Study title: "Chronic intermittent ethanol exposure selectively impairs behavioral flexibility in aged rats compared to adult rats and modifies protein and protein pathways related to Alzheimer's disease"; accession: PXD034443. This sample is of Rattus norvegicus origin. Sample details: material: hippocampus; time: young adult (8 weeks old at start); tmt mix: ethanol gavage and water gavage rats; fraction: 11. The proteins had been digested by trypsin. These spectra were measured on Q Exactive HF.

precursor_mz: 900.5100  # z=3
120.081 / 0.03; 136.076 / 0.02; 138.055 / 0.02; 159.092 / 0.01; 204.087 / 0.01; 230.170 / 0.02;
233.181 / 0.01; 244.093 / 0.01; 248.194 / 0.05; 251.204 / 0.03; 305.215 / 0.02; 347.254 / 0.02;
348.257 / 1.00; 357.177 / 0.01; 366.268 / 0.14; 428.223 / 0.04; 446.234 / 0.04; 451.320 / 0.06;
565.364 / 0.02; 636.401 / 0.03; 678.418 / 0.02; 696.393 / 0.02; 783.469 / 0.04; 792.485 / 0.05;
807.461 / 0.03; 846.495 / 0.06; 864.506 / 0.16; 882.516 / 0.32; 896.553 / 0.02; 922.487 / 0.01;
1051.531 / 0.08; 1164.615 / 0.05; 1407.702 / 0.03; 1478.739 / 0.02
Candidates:
- [+304.2071]-M[+15.9949]LLEDELQDAVLLLFANK[+304.2071] - very high, 99%
PTMs: a TMTpro tag on the N-terminus, oxidation on M1 and a TMTpro tag on K18
Calculated monoisotopic mass: 2698.5112 Da
Share of listed intensity explained: 18%
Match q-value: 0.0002
Order not fixed by the main ion series: M1-L3, Q8-D9, V11-L13
Fragment ions: 451.320: y1, 565.364: y2, 636.401: y3, 783.469: y4, 896.553: y5, 678.418: b3, 807.461: b4, 922.487: b5, 1051.531: b6, 1164.615: b7, 1407.702: b9, 1478.739: b10, 120.081: F immonium, 305.215: intact tag